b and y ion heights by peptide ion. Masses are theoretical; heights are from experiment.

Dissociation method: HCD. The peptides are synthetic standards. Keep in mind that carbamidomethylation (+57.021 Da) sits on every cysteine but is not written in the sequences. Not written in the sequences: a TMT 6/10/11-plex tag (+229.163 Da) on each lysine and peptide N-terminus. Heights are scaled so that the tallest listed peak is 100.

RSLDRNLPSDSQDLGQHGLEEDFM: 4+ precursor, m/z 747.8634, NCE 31
150.06 76 y1+
297.13 24 y2+
351.21 5 b4++
461.92 10 b10+++
533.62 5 b12+++
542.82 5 b7++
571.96 22 b13+++
692.38 44 b10++
701.41 7 b4+
717.04 12 b17+++
735.90 2 b11++
736.04 37 b18+++
773.74 15 b19+++
799.93 5 b12++
816.75 22 b20+++
857.44 32 b13++
859.77 15 b21+++
898.11 100 b22+++
913.98 5 b14++
942.49 10 b15++
947.13 12 b23+++
1006.52 17 b16++
1075.05 5 b17++

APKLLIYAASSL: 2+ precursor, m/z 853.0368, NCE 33
132.10 2 y1+
219.13 7 y2+
301.21 20 b1+
306.17 3 y3+
377.20 2 y4+
448.24 2 y5+
547.89 59 b6++
611.30 3 y6+
629.42 68 b7++
664.94 100 b8++
700.46 97 b9++
743.97 62 b10++
755.52 2 b3+
787.49 15 b11++
868.60 3 b4+
981.69 6 b5+
1094.77 7 b6+
1257.83 4 b7+
1328.87 3 b8+
1399.91 2 b9+
1404.87 5 y11+

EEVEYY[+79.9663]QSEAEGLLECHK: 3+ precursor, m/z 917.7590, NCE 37
257.17 15 y2++
337.19 18 y3++
359.21 17 b1+
376.28 100 y1+
458.25 15 y5++
488.26 19 b2+
513.33 41 y2+
543.30 16 y7++
587.32 36 b3+
673.37 45 y3+
716.37 72 b4+
802.41 34 y4+
879.43 72 b5+
915.49 29 y5+
1028.58 8 y6+
1085.60 17 y7+
1122.46 29 b6+
1214.64 10 y8+
1250.52 8 b7+
1285.68 11 y9+

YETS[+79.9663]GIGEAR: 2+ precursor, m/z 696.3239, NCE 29
175.12 44 y1+
246.16 100 y2+
375.20 5 y3+
393.23 23 b1+
432.22 31 y4+
522.28 36 b2+
545.30 5 y5+
602.33 73 y6+
623.32 10 b3+
870.37 4 y8+
960.43 9 b6+
1146.49 12 b8+

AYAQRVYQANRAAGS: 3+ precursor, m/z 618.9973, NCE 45
106.05 20 y1+
163.07 23 y2+
234.11 3 y3+
301.21 62 b1+
410.24 40 b5++
459.77 15 b6++
461.25 9 y5+
464.27 98 b2+
535.31 100 b3+
541.30 40 b7++
575.29 15 y6+
596.81 7 y11++
605.33 53 b8++
640.85 29 b9++
646.33 44 y7+
660.84 3 y12++
663.37 37 b4+
696.36 7 y13++
697.87 40 b10++
774.39 34 y8+
777.89 9 y14++
875.47 5 b14++
937.45 46 y9+
1036.52 24 y10+

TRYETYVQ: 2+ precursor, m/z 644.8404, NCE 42
147.08 100 y1+
246.14 31 y2+
331.22 8 b1+
390.22 40 b4++
440.74 49 b5++
487.32 9 b2+
522.27 51 b6++
571.81 12 b7++
779.42 23 b4+
880.47 30 b5+
1043.54 24 b6+

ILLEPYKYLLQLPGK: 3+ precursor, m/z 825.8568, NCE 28
265.68 2 y3++
343.25 20 b1+
376.28 5 y1+
433.30 4 y2+
456.34 14 b2+
530.35 100 y3+
569.42 13 b3+
643.43 25 y4+
658.42 16 b7++
698.46 31 b4+
739.95 21 b8++
759.49 4 y9++
771.49 18 y5+
796.50 40 b9++
853.04 42 b10++
884.58 18 y6+
889.55 42 y11++
917.07 64 b11++
954.07 13 y12++
958.58 1 b6+
973.61 74 b12++
997.66 7 y7+
1010.62 13 y13++
1067.16 25 y14++
1160.72 35 y8+
1705.07 1 b10+
1946.21 1 b12+

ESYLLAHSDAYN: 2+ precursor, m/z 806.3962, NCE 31
133.06 2 y1+
296.12 4 y2+
359.21 4 b1+
446.24 4 b2+
522.29 20 b7++
565.81 16 b8++
569.22 1 y5+
609.31 14 b3+
623.32 100 b9++
658.84 76 b10++
706.28 11 y6+
722.39 35 b4+
740.37 16 b11++
777.32 5 y7+
835.48 51 b5+
890.40 2 y8+
906.51 84 b6+
1043.57 7 b7+
1130.60 1 b8+
1245.63 2 b9+
1316.67 1 b10+

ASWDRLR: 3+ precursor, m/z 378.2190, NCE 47
175.12 100 y1+
222.66 28 y3++
280.17 4 y4++
288.20 44 y2+
301.21 65 b1+
373.21 2 y5++
388.24 30 b2+
416.72 4 y6++
689.35 2 b4+

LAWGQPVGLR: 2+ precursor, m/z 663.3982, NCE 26
175.12 44 y1+
271.18 6 y5++
343.25 75 b1+
345.22 7 y3+
414.29 55 b2+
541.35 25 y5+
600.37 29 b3+
657.39 13 b4+
669.40 7 y6+
726.43 42 y7+
785.45 80 b5+
912.51 57 y8+
981.57 30 b7+
983.54 100 y9+
1038.59 19 b8+
1151.68 25 b9+

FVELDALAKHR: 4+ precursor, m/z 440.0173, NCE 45
175.12 33 y1+
312.18 6 y2+
335.22 3 y3++
370.74 19 y4++
377.24 100 b1+
427.28 14 y5++
462.80 25 y6++
476.31 59 b2+
520.31 17 y7++
576.86 3 y8++
605.35 48 b3+
669.44 1 y3+
718.43 2 b4+
723.44 2 b9++
740.47 2 y4+
833.46 5 b5+